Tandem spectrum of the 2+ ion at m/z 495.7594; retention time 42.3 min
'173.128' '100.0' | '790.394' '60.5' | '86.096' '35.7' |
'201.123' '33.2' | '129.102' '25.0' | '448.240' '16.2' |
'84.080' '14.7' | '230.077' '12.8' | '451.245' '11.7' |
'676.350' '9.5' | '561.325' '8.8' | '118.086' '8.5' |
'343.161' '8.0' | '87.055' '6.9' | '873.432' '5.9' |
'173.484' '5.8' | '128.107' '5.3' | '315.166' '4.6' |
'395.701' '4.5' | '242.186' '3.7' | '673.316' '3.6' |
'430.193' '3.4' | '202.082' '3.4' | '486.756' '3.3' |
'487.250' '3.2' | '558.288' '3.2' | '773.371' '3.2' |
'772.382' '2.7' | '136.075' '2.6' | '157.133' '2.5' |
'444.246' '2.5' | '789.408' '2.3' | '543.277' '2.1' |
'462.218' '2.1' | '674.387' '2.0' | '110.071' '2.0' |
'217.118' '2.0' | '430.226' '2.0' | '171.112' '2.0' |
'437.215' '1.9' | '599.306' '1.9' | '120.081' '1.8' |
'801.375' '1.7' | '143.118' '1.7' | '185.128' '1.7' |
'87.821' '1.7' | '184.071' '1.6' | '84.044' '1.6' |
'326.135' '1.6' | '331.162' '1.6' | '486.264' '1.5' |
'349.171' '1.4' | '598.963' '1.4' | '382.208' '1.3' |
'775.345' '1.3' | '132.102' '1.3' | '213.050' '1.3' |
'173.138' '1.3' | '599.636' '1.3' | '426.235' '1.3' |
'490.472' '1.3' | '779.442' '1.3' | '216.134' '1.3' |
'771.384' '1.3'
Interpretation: SINDIKSDV
Posterior probability: 0.99
Mods: none | Calculated mass: 989.5029 Da | Intensity explained: 78% | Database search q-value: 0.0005 | Taxon: Homo sapiens | Order taken from the database: S1-I2, K6-D8
Assignments: 84.080 immonium K-NH3, 86.096 immonium L/I, 87.055 immonium N, 118.086 y_1, 173.128 a_2, 201.123 b_2, 202.082 internal ND-CO, 216.134 internal KS, 230.077 internal ND, 242.186 internal IK, 315.166 b_3, 331.162 internal KSD, 343.161 internal IND, 395.701 y_7^2, 430.193 b_4, 430.226 y_4-H2O, 437.215 b_8^2, 444.246 internal DIKS, 448.240 y_4, 486.756 precursor-H2O^2, 487.250 precursor-NH3^2, 543.277 b_5, 561.325 y_5, 676.350 y_6, 772.382 y_7-H2O, 773.371 y_7-NH3, 790.394 y_7, 873.432 b_8

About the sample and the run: Source species: Homo sapiens. Recorded for this sample: run type: fraction series; strain: SK-N-MC expressing HLA-A*02:01; material: cells; health: Ewing sarcoma; treatment: interferon gamma; dose: 100 IU/mL; time: 24 h; extract: HLA class I peptides (bb7.2 immunoprecipitation); fraction: 3. The peptides went into the measurement without being digested by a protease. These are HCD spectra acquired on Orbitrap Fusion.